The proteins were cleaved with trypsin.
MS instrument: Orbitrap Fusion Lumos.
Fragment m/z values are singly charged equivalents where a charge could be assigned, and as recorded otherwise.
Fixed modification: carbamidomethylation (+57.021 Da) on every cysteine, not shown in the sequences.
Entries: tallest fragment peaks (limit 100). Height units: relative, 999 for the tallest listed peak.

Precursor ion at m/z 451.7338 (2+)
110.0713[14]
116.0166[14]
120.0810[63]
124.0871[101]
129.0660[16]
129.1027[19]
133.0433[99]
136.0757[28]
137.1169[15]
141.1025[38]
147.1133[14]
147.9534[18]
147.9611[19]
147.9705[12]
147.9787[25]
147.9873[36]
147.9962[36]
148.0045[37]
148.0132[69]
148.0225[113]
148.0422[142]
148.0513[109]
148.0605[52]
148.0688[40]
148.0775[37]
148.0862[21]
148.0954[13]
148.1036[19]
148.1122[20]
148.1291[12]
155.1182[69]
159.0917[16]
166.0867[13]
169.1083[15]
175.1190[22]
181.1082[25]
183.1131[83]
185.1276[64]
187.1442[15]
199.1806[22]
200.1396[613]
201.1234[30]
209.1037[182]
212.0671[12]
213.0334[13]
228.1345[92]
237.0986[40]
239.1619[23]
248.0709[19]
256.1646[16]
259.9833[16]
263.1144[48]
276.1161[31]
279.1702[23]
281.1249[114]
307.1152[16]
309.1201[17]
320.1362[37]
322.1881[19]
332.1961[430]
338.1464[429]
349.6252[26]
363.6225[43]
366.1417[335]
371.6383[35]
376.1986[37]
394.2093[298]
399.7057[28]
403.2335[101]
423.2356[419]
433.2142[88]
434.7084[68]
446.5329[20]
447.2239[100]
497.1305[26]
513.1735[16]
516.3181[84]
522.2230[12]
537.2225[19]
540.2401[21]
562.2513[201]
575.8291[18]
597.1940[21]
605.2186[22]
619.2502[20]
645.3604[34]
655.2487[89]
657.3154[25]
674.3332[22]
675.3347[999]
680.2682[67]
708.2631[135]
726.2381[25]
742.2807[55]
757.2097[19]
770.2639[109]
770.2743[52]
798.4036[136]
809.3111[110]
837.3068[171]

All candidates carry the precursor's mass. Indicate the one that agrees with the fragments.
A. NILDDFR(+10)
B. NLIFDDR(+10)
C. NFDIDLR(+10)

Choice A (NILDDFR(+10)).

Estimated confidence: 98%
What each peak is: 185.1276: y1, 332.1961: y2, 447.2239: y3, 562.2513: y4, 675.3347: y5, 228.1345: b2, 200.1396: a2, 120.0810: imm(F)